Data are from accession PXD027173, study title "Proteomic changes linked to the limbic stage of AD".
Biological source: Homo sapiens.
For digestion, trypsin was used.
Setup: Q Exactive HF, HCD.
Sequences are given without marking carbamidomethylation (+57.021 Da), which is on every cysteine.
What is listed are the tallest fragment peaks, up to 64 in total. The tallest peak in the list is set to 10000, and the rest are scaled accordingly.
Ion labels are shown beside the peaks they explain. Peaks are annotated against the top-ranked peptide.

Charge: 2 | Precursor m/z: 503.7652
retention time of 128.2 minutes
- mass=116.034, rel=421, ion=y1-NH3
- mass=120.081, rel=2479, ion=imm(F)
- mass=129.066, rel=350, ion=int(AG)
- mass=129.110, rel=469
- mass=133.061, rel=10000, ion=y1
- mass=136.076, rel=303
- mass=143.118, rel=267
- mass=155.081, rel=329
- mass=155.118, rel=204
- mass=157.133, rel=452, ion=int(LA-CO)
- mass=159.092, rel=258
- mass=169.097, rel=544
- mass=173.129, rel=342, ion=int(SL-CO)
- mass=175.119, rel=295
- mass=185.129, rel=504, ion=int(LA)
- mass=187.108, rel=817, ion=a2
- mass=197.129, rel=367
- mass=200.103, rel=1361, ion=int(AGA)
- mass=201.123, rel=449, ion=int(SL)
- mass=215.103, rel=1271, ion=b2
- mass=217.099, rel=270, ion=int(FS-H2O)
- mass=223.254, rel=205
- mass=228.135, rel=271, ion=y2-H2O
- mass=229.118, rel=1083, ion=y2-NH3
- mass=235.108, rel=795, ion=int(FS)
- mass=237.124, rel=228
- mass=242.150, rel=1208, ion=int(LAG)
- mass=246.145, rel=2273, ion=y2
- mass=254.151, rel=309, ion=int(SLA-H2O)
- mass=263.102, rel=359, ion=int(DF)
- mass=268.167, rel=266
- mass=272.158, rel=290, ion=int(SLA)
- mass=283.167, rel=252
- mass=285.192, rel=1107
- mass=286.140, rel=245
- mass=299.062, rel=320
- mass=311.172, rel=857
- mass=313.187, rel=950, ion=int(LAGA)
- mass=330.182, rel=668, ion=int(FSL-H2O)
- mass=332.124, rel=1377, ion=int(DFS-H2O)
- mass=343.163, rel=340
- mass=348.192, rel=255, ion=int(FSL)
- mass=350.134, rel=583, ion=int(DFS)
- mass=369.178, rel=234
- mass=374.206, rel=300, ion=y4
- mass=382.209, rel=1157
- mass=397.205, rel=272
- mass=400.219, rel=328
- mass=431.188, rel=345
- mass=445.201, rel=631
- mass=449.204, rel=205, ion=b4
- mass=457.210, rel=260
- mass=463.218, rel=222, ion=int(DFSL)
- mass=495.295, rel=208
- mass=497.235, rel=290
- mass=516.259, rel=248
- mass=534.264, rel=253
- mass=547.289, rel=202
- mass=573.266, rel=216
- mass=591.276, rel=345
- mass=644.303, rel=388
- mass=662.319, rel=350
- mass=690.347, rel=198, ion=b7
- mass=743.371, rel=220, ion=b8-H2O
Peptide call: VDFSLAGALN (99%)
Modifications: none; Monoisotopic mass: 1005.5131 Da; Error: +2.7 ppm; Intensity explained: 71%; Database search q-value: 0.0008; Taxon: Homo sapiens; Specificity: one end was not made by the enzyme